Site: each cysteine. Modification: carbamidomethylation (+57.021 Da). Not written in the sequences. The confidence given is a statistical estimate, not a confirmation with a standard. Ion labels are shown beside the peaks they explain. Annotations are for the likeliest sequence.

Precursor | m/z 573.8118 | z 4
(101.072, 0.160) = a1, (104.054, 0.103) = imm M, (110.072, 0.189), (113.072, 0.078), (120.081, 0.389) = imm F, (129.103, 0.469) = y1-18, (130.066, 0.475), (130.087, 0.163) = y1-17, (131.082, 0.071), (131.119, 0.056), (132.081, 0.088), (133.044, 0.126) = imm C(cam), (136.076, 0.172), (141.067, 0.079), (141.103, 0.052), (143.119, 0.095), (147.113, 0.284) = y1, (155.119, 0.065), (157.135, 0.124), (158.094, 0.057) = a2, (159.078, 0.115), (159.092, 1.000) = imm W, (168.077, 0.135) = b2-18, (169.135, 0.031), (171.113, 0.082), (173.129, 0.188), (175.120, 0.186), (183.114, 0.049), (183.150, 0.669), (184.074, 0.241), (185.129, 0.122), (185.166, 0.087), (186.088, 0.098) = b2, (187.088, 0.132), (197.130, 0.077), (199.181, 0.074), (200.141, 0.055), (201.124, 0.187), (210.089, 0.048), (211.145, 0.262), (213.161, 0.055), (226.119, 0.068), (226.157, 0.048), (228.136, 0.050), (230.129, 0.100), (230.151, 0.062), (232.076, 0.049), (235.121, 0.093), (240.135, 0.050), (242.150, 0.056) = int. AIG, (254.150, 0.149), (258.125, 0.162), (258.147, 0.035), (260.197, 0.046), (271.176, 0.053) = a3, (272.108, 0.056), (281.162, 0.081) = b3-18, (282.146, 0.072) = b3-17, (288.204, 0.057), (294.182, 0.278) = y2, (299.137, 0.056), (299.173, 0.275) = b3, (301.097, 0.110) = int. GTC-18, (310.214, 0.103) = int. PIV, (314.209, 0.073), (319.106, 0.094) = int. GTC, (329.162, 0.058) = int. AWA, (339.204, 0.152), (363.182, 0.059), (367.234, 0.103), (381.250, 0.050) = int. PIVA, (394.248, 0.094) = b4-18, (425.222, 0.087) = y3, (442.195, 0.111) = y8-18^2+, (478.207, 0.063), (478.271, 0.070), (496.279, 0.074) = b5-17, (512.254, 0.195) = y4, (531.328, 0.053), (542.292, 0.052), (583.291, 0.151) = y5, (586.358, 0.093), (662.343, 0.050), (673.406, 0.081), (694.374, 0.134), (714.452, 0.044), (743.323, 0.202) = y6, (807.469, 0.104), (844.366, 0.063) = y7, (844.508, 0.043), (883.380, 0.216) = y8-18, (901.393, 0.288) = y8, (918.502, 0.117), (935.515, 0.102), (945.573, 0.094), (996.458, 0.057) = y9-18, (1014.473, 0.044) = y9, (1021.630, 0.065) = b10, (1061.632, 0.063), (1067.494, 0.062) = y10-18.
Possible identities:
1) QGIITKPIVAWAIGTCASMFK (0.99)
Elemental formula: C105H170N26O27S2; Precursor mass error: +0.5 ppm; Share of listed intensity explained: 46%; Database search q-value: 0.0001; Protein: Probable ATP-citrate synthase subunit 1 (B14D6.310, Q8X097); Location: 289-309; Organism: Neurospora crassa; Measured neutral mass: 2291.218 Da

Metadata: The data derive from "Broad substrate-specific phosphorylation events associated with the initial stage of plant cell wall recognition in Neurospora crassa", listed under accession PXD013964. Organism of origin: Neurospora crassa. Digestion of the proteins employed trypsin. Spectrometer: Q Exactive.